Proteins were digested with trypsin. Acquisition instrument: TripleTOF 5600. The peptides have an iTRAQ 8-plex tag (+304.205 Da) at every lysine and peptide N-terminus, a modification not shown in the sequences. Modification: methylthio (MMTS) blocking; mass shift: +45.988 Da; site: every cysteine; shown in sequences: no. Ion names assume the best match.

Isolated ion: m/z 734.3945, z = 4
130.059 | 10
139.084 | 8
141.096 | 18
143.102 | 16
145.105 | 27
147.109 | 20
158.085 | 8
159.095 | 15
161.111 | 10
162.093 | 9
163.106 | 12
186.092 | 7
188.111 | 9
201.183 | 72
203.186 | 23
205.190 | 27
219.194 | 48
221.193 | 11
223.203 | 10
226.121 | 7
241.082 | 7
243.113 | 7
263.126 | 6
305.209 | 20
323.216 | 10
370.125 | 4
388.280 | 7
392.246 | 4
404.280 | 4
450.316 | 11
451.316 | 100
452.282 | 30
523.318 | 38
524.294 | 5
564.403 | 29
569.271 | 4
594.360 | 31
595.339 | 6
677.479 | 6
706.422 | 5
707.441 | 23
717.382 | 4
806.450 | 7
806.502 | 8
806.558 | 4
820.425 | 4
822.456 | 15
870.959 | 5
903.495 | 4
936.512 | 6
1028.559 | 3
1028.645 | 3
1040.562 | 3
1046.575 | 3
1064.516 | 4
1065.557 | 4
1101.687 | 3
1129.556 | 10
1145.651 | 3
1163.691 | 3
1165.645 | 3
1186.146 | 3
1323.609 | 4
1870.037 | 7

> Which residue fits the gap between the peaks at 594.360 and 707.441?
A difference of 113.081 is observed; it matches leucine or isoleucine (L/I), residue mass 113.084.

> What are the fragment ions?
451.32 y1 +K
564.40 y2 +I
677.48 y3 +I
1870.04 y10
452.28 b1 +F
523.32 b2 +A
594.36 b3 +A
707.44 b4 +L
822.46 b5 +D
936.51 b6 +N
1065.56 b7 +E
1129.56 b14(2+)
524.29 y6-NH3(2+)

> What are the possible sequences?
FAALDNEEEDKEEEIIK
Probability: 99%

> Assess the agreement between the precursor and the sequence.
Theoretical m/z 734.3982; mass error -5.1 ppm.